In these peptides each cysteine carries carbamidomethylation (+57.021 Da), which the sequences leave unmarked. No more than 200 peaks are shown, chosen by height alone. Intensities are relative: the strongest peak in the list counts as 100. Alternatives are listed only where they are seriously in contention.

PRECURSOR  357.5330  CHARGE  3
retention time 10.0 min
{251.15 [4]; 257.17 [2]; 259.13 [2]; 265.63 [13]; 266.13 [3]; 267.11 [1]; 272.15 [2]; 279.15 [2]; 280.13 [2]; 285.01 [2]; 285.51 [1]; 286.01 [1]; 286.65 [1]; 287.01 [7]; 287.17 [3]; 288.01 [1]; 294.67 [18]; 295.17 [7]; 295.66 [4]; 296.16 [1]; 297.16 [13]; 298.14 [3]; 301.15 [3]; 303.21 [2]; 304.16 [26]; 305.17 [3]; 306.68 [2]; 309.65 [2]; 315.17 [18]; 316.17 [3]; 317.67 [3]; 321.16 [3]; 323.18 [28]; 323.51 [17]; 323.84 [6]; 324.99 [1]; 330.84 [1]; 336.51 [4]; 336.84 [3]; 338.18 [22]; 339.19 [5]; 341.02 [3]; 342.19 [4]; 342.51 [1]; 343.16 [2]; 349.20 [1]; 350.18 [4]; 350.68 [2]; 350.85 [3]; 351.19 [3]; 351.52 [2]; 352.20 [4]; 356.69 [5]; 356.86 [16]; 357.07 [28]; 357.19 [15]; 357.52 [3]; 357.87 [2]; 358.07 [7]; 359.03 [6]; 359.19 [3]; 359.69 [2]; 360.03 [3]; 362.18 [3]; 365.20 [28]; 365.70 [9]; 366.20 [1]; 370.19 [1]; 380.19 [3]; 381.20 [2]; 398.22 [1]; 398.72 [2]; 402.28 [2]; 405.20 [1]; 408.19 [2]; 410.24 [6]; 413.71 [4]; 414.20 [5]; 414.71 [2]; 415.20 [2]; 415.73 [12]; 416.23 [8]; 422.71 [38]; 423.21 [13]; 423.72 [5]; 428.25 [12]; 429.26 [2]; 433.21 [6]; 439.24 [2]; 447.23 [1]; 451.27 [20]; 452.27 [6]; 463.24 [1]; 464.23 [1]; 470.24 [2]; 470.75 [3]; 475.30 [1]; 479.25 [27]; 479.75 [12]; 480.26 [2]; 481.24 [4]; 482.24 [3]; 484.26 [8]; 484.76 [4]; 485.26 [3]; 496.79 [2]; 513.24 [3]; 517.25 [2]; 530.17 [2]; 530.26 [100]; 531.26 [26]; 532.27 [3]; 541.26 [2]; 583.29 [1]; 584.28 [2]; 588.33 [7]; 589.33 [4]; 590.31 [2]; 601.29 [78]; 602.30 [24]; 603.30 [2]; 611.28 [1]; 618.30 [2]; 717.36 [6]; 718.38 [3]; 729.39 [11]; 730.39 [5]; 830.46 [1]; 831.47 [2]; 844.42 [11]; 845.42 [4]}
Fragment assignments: 304.16: y2 +ER, 433.21: y3 +E, 530.26: y4 +P, 265.63: y4²⁺, 601.29: y5 +A, 301.15: y5²⁺, 729.39: y6 +K, 365.20: y6²⁺, 844.42: y7 +D, 422.71: y7²⁺, 479.25: y8²⁺ +I, 513.24: y4-NH3, 583.29: y5-H2O, 413.71: y7-H2O²⁺, 315.17: int DKA, 428.25: int IDKA, 266.13: y4²⁺ 13C, 305.17: y2 13C, 316.17: int DKA 13C, 365.70: y6²⁺ 13C, 366.20: y6²⁺ 13C2, 423.21: y7²⁺ 13C, 423.72: y7²⁺ 13C2, 429.26: int IDKA 13C, 479.75: y8²⁺ 13C, 480.26: y8²⁺ 13C2, 531.26: y4 13C, 602.30: y5 13C, 730.39: y6 13C, 845.42: y7 13C
Top hit: LIDKAPEER
Confidence in the match: 99%
Alternatives: none
Modified residues: none; Formula: C46H79N13O16; Precursor mass error: +0.4 ppm; Share of listed intensity explained: 52%; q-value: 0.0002; Observed mass: 1069.577 Da

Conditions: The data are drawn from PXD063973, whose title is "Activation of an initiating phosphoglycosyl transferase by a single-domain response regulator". Sample: Myxococcus xanthus DK 1622. Experimental condition: strain: DK1622 background; material: cells. Proteins were digested with trypsin. The fragmentation method was HCD, and the measurements were made on Orbitrap Exploris 480.